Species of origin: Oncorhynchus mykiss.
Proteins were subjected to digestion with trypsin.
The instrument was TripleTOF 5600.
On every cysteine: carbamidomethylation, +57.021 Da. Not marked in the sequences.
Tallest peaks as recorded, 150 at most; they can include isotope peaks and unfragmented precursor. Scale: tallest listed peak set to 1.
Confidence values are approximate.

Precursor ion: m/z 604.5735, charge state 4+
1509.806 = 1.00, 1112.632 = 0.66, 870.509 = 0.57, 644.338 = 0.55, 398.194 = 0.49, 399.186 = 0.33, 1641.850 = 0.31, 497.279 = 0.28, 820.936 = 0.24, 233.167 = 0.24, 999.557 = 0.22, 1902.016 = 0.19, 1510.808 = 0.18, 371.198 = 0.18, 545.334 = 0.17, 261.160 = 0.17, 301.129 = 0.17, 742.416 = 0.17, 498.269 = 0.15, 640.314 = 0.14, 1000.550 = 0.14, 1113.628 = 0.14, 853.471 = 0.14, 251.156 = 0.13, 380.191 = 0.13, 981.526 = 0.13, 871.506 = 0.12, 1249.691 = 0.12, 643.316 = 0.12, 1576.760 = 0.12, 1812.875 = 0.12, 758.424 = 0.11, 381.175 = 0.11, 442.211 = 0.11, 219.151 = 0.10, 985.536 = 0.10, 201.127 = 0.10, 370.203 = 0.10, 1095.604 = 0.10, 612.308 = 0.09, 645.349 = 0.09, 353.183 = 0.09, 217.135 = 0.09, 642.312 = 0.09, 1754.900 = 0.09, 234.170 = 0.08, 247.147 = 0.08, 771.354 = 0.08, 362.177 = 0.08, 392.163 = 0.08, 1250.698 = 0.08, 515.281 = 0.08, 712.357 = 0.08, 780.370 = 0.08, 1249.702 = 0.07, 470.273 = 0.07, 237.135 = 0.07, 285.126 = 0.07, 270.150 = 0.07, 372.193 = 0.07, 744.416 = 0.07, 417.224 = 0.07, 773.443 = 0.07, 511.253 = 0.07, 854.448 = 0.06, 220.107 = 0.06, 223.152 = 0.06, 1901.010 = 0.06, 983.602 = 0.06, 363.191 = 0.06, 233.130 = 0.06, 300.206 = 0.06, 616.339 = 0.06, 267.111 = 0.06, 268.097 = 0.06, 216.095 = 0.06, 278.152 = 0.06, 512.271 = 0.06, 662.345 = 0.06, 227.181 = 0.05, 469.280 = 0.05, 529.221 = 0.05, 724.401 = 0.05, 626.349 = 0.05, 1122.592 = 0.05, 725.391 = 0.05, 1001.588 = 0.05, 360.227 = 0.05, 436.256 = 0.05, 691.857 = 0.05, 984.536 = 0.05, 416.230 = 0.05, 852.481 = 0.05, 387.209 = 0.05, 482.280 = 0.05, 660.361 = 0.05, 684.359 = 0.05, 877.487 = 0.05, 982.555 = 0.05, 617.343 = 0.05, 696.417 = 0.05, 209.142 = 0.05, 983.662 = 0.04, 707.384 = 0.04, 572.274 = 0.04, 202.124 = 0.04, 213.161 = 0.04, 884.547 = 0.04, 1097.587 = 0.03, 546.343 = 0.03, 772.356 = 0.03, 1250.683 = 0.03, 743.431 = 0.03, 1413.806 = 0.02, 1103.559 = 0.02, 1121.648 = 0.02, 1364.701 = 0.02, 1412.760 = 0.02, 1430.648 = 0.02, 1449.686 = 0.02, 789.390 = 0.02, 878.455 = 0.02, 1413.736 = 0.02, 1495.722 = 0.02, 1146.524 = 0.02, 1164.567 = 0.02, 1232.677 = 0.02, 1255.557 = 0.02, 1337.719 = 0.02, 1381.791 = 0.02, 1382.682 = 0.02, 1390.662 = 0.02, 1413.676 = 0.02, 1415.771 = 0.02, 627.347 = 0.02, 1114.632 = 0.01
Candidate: QSSLVFIMPYHLEPLDRLEK
Probability: 0.99
Mods: none
Elemental formula: C111H175N27O31S
Calculated mass: 2414.2668 Da
Precursor mass error: -0.8 ppm
Fragment matches:
1509.806  y12
1112.632  y9
870.509  y7
644.338  b6-H2O
399.186  b4-NH3
497.279  b5-H2O
820.936  y13++
233.167  int FI-CO
999.557  y8
1510.808  y12 13C
545.334  y4
261.160  int FI
301.129  int YH
640.314  int PYHLE
1113.628  y9 13C
853.471  y7-NH3
380.191  int HLE
981.526  y8-H2O
871.506  y7 13C
1249.691  y10
643.316  b11-H2O++
985.536  b9-H2O
1095.604  y9-NH3
234.170  int FI-CO 13C
392.163  int MPY
1250.698  y10 13C
515.281  b5
773.443  y6
1901.010  y15
616.339  y10-H2O++
216.095  b2
662.345  b6
529.221  int MPYH
724.401  int PLDRLE
360.227  int LVF
852.481  y7-H2O
660.361  y5
877.487  y14++
213.161  int LV
1412.760  y11
878.455  b15++
1232.677  y10-NH3
1114.632  y9 13C2